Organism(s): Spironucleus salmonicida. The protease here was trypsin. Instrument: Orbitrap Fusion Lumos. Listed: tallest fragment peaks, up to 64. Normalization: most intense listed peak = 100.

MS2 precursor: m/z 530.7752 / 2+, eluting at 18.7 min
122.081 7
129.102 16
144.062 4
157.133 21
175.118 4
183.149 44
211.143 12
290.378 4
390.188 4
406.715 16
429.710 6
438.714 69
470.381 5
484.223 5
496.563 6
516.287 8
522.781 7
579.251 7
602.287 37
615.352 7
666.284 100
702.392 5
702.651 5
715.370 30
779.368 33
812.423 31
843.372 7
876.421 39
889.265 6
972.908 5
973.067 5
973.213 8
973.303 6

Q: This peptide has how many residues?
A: It has 9 residues.

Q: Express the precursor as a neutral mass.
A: A neutral mass of 1059.536 Da follows from (m/z − 1.00728) × 2.

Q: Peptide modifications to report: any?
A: Yes, it carries oxidation on M7.

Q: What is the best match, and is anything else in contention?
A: AIPLSEM[+15.9949]QR - 99%

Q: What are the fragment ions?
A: {"157.13": "a2", "175.12": "y1", "183.15": "int. IP-CO", "211.14": "int. IP", "390.19": "y6(2+)", "406.72": "y7-CH4SO(2+)", "429.71": "y7-H2O(2+)", "438.71": "y7(2+)", "579.25": "y4", "602.29": "y5-CH4SO", "666.28": "y5", "715.37": "y6-CH4SO", "779.37": "y6", "812.42": "y7-CH4SO", "876.42": "y7"}